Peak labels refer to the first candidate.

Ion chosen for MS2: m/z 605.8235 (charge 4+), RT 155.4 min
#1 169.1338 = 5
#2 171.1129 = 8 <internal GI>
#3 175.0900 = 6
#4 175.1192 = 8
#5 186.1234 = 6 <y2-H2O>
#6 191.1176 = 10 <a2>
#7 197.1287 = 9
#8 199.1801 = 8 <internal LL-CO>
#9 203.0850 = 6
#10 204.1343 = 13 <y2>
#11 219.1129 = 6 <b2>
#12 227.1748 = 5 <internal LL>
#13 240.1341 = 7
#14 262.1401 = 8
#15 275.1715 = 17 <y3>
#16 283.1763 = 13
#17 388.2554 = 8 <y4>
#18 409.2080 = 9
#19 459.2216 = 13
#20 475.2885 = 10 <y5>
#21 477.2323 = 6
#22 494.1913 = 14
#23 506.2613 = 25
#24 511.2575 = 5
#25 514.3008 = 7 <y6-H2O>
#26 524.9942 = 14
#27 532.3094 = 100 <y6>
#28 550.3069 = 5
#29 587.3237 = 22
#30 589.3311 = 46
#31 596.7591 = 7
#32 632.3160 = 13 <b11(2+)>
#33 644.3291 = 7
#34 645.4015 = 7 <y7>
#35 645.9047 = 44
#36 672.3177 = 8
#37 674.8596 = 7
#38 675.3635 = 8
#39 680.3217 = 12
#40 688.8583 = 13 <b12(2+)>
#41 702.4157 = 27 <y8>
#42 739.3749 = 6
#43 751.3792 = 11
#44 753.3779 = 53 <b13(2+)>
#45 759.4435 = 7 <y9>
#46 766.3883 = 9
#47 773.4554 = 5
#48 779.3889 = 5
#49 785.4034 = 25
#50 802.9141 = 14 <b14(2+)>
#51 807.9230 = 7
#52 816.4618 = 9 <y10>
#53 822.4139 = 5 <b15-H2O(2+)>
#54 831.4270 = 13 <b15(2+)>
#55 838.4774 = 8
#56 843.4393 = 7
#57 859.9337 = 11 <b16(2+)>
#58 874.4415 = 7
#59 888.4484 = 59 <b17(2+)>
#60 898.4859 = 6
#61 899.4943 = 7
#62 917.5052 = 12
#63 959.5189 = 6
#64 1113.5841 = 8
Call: AFSQH(+57.02)LLNTHGIEVGGGLGSLAGK (30%) or AFSQHLLNTH(+57.02)GIEVGGGLGSLAGK (30%) or (+57.02)-AFSQHLLNTHGIEVGGGLGSLAGK (10%)
These differ only in where the modification sits.
Observed mass: 2419.265 Da

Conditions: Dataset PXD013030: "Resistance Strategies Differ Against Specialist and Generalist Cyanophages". Experimental condition: organism: Synechococcus; treatment: cyanophage infection. Cleavage enzyme: trypsin. The peptide ions were fragmented by HCD; the mass spectrometer was Q Exactive.